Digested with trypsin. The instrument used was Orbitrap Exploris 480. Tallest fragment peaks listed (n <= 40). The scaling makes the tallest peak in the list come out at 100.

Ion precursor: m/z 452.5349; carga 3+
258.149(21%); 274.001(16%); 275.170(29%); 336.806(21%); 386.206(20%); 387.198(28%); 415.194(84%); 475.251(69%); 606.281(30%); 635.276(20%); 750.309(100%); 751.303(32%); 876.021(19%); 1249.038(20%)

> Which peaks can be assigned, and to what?
y2 275.170
y4 475.251
y5 606.281
b3 415.194
b5 635.276
b6 750.309
y2-NH3 258.149
y3-H2O 386.206
a3 387.198

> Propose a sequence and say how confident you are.
REEYGDMAEQK, 99%

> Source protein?
Serine transporter SdaC (sdaC, P0AAD7), residues 236 to 246.